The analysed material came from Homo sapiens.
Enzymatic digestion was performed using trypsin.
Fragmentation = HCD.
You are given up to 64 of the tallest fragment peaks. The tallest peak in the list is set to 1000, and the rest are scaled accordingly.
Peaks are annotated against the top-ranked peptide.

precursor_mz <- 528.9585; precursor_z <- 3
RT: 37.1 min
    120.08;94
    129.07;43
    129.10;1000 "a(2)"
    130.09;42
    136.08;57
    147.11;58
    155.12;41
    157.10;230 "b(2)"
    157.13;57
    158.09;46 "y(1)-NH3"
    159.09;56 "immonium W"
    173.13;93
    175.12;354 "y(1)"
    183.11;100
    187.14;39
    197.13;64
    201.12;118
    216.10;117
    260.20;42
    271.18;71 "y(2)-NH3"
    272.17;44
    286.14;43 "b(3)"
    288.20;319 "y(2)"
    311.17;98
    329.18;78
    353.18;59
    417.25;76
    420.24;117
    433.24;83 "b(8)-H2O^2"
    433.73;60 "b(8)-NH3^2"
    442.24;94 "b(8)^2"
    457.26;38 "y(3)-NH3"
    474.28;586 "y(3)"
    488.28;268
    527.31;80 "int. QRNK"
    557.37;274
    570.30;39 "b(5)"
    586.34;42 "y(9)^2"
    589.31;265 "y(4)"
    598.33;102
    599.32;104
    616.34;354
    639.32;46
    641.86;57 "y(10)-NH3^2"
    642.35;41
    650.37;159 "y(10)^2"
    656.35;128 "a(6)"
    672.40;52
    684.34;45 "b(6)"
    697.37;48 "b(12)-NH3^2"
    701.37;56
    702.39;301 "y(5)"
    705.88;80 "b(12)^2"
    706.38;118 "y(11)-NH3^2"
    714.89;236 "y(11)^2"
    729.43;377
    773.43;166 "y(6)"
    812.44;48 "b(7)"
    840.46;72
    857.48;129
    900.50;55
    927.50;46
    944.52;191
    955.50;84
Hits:
1. GVEQRNKALDWLR: high, 99%
Mods: none | Calculated mass: 1583.8532 Da | Error: +0.3 ppm | Organism: Homo sapiens | Measured neutral mass: 1583.854 Da | Order taken from the database: G1-V2